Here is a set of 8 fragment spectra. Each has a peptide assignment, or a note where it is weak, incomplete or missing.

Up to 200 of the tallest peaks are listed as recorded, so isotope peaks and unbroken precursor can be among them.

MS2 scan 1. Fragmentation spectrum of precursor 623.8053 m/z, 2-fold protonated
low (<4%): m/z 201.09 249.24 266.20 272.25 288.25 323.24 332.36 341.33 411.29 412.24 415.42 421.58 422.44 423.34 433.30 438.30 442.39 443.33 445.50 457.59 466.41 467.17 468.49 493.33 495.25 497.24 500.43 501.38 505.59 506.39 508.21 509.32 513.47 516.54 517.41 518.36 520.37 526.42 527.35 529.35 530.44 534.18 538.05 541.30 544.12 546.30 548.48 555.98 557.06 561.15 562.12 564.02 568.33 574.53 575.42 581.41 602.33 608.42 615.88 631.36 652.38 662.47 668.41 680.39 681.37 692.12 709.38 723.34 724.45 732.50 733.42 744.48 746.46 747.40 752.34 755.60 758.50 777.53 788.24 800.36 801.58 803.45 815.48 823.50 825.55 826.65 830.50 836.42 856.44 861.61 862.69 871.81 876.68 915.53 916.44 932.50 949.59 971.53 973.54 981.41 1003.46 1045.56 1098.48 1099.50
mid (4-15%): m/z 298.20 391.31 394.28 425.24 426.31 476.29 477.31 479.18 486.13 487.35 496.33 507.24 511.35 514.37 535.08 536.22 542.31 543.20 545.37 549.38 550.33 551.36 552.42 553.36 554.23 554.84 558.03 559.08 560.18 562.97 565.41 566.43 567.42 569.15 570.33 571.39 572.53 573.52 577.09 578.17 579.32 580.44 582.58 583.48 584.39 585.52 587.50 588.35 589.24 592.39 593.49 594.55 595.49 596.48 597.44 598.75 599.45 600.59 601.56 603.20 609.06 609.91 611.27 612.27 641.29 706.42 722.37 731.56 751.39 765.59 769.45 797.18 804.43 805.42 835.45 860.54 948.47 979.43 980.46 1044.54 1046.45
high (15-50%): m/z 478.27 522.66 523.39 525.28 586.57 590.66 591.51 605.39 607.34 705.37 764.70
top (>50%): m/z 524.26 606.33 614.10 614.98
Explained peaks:
y3 +TDR: 391.31
y4 +S: 478.27
y5 +A: 549.38
y6 +G: 606.33
y7 +V: 705.37
y8 +V: 804.43
b2 +EA: 201.09
b6: 542.31
b9 +VGA: 769.45
b10 +S: 856.44
y6-H2O: 588.35
b5-H2O: 425.24
b6-H2O or y11++: 524.26
precursor-H2O++: 614.98
y4 isotope: 479.18
y6 isotope: 607.34
y7 isotope: 706.42
y8 isotope: 805.42
Candidates, best first:
  EAGGQVVGASTDR (prob. 0.99)
PTMs: none
Monoisotopic mass: 1245.5949 Da
Error: +0.9 ppm
Intensity explained: 28%
Bonds covered: 7 of 12
Stretches of unproven order: E1-A2, G3-Q5, T11-R13

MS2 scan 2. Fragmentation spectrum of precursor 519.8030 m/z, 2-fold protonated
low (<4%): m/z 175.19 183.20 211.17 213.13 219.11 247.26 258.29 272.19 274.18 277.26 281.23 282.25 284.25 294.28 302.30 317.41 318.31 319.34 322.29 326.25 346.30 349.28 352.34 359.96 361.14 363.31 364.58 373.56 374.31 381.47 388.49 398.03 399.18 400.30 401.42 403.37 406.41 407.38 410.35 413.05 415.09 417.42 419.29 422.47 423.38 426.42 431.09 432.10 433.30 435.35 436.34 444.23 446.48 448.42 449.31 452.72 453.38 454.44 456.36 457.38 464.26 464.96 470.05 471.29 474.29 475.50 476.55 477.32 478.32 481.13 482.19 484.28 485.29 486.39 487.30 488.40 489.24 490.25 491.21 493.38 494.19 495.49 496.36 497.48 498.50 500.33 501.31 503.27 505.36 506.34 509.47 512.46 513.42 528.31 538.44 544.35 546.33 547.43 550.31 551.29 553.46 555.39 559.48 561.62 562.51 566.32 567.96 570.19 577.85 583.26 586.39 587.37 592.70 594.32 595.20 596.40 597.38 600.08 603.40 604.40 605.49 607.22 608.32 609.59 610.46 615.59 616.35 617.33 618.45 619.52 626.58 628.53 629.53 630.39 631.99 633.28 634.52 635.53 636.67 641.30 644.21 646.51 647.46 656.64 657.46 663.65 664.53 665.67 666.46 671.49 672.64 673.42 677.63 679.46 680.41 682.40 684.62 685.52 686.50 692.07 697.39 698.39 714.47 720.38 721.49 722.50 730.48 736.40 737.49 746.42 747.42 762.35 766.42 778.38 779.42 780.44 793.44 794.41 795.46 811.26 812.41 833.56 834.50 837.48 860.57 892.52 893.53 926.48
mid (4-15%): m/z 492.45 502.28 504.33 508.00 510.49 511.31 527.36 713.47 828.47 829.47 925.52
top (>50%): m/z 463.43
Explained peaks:
y4: 456.36
y5 +A: 527.36
y6 +W: 713.47
y7 +D: 828.47
y8 +P: 925.52
y8++: 463.43
b7: 793.44
y4 isotope: 457.38
y5 isotope: 528.31
y6 isotope: 714.47
b7 isotope: 794.41
y7 isotope: 829.47
y8 isotope: 926.48
Candidates, best first:
  IPDWAPIVK (prob. 0.99)
PTMs: none
Monoisotopic mass: 1037.5910 Da
Error: +0.5 ppm
Intensity explained: 34%
Bonds covered: 6 of 8
Stretches of unproven order: P6-I7, V8-K9

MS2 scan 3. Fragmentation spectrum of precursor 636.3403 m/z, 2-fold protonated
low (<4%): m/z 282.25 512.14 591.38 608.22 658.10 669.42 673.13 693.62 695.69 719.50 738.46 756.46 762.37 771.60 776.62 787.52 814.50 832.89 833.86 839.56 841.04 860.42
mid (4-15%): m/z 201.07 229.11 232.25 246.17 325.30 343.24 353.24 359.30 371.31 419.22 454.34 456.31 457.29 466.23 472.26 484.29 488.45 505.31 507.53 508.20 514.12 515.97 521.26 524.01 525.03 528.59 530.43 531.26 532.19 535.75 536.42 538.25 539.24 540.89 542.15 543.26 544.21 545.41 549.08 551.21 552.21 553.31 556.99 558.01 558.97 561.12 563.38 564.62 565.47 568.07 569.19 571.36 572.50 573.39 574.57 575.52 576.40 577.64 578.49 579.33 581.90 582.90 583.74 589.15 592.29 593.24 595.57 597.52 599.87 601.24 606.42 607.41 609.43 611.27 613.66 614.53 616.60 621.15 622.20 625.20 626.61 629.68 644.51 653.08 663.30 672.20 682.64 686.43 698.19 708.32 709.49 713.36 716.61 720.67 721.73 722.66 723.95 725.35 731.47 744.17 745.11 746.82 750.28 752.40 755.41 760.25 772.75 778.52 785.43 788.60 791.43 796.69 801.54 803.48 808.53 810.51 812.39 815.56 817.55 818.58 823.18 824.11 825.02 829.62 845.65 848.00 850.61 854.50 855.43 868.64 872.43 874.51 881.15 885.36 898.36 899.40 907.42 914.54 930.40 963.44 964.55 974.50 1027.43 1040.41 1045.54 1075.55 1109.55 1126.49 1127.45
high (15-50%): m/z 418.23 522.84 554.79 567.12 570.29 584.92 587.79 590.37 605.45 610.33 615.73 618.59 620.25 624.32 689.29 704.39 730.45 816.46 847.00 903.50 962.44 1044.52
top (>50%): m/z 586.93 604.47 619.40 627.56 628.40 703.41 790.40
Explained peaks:
y2 +GR: 232.25
y4 +GE: 418.23
y5 +L: 531.26
y9: 962.44
y10 +L: 1075.55
y11++ +P: 586.93
b8: 854.50
b6-H2O: 610.33
a3: 282.25
precursor-H2O++: 627.56
y4 isotope: 419.22
y9 isotope: 963.44
Candidates, best first:
  VPLGNM(+15.99)LLGEGR (prob. 0.98)
PTMs: oxidation on M6
Monoisotopic mass: 1270.6704 Da
Error: -3.4 ppm
Intensity explained: 14%
Bonds covered: 6 of 11
Stretches of unproven order: G4-L7, G9-E10, G11-R12

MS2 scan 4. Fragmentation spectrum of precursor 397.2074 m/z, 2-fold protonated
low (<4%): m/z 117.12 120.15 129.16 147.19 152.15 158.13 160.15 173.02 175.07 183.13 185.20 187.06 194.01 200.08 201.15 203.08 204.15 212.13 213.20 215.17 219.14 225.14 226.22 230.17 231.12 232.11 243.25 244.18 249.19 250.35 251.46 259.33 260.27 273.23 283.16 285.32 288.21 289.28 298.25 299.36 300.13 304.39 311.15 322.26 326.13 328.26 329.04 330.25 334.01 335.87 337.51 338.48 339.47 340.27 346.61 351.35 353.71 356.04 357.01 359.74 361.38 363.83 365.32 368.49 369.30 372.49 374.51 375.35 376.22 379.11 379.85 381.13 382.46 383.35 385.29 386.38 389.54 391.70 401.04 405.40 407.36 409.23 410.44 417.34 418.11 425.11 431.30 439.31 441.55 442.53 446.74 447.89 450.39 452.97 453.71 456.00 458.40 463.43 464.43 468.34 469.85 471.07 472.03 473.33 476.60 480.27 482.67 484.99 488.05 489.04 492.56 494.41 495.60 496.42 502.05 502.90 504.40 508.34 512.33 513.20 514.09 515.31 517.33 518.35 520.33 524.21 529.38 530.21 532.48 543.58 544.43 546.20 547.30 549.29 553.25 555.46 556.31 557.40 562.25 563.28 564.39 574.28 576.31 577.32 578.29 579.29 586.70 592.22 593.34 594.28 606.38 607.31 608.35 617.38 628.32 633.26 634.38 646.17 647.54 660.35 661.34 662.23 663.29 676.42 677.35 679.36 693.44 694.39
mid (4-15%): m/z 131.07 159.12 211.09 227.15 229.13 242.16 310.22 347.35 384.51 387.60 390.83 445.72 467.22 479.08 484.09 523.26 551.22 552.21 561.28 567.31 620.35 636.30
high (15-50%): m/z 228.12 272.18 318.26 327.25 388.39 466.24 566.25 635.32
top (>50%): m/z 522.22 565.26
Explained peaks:
y2 +YK: 310.22
y4 +PD: 522.22
y5 +L: 635.32
y5++: 318.26
b2 +SA: 159.12
b3 +L: 272.18
b5-H2O: 466.24
a2: 131.07
precursor-H2O++: 388.39
b5-H2O isotope: 467.22
y4 isotope: 523.26
y5 isotope: 636.30
Candidates, best first:
  SALPDYK (prob. 0.75)

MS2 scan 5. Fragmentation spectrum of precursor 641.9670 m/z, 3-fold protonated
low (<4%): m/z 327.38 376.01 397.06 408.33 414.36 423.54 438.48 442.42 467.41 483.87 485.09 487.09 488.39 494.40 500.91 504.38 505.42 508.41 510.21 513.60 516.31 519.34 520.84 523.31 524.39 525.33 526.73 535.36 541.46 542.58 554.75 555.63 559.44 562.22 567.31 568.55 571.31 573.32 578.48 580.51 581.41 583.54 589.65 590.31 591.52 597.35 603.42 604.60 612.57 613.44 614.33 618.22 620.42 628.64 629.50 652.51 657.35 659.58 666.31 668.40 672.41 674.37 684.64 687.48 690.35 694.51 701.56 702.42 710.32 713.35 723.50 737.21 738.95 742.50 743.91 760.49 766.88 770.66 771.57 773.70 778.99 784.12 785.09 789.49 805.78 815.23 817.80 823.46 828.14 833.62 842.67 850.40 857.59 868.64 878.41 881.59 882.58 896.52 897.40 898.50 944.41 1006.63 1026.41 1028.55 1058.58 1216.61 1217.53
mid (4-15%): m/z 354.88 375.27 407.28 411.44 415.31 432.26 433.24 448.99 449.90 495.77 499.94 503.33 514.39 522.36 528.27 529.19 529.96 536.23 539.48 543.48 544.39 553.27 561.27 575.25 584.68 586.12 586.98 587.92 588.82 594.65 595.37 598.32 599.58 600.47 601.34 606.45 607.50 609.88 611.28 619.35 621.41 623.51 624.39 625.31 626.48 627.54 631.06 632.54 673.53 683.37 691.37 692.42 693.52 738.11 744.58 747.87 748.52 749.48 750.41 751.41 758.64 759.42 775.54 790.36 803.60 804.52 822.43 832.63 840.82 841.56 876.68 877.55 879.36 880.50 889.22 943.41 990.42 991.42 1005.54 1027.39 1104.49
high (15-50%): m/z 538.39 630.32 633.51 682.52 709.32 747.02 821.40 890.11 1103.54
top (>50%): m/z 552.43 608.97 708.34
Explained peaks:
y4: 375.27
y5 +G: 432.26
y6 +E: 561.27
y7 +F: 708.34
y8 +I: 821.40
b8: 990.42
b8++: 495.77
b9 +L: 1103.54
b9++: 552.43
b10 +I: 1216.61
b10++: 608.97
b11++ +F: 682.52
b12++ +E: 747.02
b13++ +G: 775.54
y7-NH3: 691.37
b9-H2O++: 543.48
y5 isotope: 433.24
y6 isotope: 562.22
y7-NH3 isotope: 692.42
y7 isotope: 709.32
y8 isotope: 822.43
b8 isotope: 991.42
b9 isotope: 1104.49
b10 isotope: 1217.53
Candidates, best first:
  DHSYPFENLIFEGGGNK (prob. 0.99)
PTMs: none
Monoisotopic mass: 1922.8799 Da
Error: -0.4 ppm
Intensity explained: 39%
Bonds covered: 6 of 16
Stretches of unproven order: D1-N8, G14-K17

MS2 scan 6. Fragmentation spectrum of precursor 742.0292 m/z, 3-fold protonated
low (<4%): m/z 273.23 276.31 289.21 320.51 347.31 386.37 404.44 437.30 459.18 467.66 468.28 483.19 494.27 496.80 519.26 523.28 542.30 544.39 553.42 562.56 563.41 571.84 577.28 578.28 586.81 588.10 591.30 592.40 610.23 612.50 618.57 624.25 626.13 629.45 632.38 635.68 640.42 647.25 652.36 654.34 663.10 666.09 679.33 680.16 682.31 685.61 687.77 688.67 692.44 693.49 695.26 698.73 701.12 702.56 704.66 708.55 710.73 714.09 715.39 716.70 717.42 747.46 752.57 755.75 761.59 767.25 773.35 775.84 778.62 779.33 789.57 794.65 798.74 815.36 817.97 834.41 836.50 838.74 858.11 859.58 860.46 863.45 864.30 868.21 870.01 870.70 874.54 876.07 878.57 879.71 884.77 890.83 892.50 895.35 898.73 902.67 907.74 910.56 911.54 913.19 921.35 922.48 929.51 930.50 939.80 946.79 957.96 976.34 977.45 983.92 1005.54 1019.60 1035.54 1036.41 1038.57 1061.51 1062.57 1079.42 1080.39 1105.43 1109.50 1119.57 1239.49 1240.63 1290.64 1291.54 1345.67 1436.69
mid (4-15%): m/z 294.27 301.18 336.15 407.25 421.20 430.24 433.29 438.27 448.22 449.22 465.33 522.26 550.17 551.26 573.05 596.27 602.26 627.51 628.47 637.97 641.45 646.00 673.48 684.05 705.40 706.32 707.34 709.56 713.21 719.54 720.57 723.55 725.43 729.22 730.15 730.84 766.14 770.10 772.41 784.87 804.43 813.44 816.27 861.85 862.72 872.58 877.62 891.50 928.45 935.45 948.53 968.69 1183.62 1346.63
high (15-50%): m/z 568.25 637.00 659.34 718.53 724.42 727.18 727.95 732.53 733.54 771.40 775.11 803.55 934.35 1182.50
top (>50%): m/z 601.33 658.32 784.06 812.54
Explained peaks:
y2 +NR: 289.21
y5 +PSQ: 601.33
y5++: 301.18
y6 +G: 658.32
y7 +I: 771.40
y9 +AY: 1005.54
y10 +G: 1062.57
y11 +G: 1119.57
b5: 624.25
b10: 1105.43
b13 +GGA: 1290.64
b13++: 646.00
b14++ +Y: 727.18
b15++ +I: 784.06
b16++ +G: 812.54
y11-H2O++: 551.26
b13-H2O++: 637.00
b14-H2O++: 718.53
b15-H2O++: 775.11
b16-H2O++: 803.55
a5: 596.27
y8 or y18++: 934.35
y5 isotope: 602.26
y6 isotope: 659.34
Candidates, best first:
  QTQEHGPVDLGGAYIGPSQNR (prob. 0.90)
PTMs: none
Monoisotopic mass: 2223.0669 Da
Error: -0.5 ppm
Intensity explained: 44%
Bonds covered: 9 of 20
Stretches of unproven order: Q1-H5, G6-L10, P17-Q19, N20-R21

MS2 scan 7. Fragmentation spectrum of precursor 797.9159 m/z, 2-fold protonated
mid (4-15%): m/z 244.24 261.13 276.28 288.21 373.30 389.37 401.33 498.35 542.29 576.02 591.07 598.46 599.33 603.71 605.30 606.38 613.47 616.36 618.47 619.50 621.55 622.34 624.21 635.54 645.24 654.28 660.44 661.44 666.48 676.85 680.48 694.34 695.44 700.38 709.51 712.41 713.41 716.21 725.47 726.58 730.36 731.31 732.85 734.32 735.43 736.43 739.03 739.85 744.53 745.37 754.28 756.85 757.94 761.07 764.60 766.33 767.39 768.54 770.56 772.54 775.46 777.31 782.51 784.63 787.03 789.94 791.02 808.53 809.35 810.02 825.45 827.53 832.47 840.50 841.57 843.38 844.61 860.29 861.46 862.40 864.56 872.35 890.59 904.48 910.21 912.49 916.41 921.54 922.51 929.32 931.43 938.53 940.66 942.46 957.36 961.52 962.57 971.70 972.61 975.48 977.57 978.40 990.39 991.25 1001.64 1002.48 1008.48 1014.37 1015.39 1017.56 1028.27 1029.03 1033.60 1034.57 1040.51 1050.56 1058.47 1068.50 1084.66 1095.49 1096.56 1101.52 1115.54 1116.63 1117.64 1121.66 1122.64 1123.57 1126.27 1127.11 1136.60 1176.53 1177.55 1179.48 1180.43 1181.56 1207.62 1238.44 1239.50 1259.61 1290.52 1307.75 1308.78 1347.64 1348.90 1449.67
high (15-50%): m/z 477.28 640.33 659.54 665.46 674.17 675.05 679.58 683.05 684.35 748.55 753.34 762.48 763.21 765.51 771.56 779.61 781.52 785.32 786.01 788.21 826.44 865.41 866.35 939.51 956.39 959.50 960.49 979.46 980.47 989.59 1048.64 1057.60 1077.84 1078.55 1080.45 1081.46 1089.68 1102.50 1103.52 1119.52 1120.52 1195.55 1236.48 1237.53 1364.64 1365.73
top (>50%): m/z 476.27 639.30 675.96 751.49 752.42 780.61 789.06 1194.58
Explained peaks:
y2 +NK: 261.13
y4 +SQ: 476.27
y5 +Y: 639.30
y7 +LL: 865.41
y8 +N: 979.46
y9 +T: 1080.45
y10 +N: 1194.58
y11 +L: 1307.75
y12 +G: 1364.64
y12++: 683.05
y13++ +M: 748.55
b3 +VMG: 288.21
b4 +L: 401.33
b6 +NT: 616.36
b7 +N: 730.36
b8 +L: 843.38
b9 +L: 956.39
b10 +Y: 1119.52
y6-H2O: 734.32
y10-H2O: 1176.53
y10-NH3: 1177.55
y12-NH3: 1347.64
b10-H2O: 1101.52
b10-NH3: 1102.50
precursor-H2O++: 789.06
y4 isotope: 477.28
y5 isotope: 640.33
b7 isotope: 731.31
b9 isotope: 957.36
y8 isotope: 980.47
y9 isotope: 1081.46
b10-NH3 isotope: 1103.52
b10 isotope: 1120.52
y10 isotope: 1195.55
y12 isotope: 1365.73
Candidates, best first:
  VMGLNTNLLYSQNK (prob. 0.99)
PTMs: none
Monoisotopic mass: 1593.8185 Da
Error: -0.8 ppm
Intensity explained: 30%
Bonds covered: 11 of 13
Stretches of unproven order: S11-Q12, N13-K14

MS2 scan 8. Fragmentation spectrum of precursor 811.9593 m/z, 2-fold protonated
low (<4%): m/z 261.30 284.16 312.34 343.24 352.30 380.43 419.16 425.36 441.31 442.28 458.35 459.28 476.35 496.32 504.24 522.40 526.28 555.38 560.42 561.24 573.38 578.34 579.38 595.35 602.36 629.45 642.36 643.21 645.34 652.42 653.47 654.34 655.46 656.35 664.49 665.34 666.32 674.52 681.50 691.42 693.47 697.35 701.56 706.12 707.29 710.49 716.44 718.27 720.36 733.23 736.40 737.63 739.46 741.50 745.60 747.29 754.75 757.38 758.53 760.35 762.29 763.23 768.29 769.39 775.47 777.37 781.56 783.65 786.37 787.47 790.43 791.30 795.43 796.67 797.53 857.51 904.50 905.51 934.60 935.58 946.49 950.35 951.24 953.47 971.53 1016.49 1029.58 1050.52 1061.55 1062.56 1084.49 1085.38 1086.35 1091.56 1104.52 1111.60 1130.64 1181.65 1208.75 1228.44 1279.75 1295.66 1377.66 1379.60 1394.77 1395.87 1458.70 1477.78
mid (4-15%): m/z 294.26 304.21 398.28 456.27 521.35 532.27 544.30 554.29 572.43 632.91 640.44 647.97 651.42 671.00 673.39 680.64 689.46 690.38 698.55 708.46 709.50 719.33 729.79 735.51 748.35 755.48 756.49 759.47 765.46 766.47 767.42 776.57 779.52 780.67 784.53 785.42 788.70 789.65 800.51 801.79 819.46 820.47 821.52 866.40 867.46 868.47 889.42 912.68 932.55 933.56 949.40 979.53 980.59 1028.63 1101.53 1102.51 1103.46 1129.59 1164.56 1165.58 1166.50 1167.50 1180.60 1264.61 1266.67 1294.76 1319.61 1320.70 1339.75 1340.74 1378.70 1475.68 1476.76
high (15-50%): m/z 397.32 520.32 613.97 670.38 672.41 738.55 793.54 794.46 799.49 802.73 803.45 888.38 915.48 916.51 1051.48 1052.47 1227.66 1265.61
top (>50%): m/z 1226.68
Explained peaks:
y5: 561.24
y9: 915.48
y10 +L: 1028.63
y11 +T: 1129.59
y12 +P: 1226.68
y12++: 613.97
y13 +I: 1339.75
y13++: 670.38
b2 +WP: 284.16
b3 +I: 397.32
b5 +PT: 595.35
b6 +L: 708.46
b8 +PV: 904.50
b12: 1264.61
b13 +L: 1377.66
b14 +V: 1476.76
b7-H2O: 787.47
precursor-H2O++: 802.73
b3 isotope: 398.28
b6 isotope: 709.50
y9 isotope: 916.51
y10 isotope: 1029.58
y11 isotope: 1130.64
y12 isotope: 1227.66
y13 isotope: 1340.74
b14 isotope: 1477.78
Candidates, best first:
  WPIPTLPVTGSDLVK (prob. 0.98)
PTMs: none
Monoisotopic mass: 1621.9079 Da
Error: -2.4 ppm
Intensity explained: 31%
Bonds covered: 10 of 14
Stretches of unproven order: W1-P2, P7-V8, T9-G10, S11-D12

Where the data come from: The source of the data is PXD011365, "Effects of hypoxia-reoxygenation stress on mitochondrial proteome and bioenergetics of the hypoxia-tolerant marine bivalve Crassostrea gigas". Taxonomy: Magallana gigas. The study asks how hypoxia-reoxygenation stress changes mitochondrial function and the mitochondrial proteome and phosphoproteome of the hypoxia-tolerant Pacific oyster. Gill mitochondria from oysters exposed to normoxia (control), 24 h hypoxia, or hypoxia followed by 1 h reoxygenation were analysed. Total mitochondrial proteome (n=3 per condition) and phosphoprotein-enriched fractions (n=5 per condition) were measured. Conditions of this sample: material: gill mitochondria; extract: phosphoprotein-enriched mitochondrial proteins. Digest: trypsin. The fragment scans are low resolution (about ±0.5 m/z).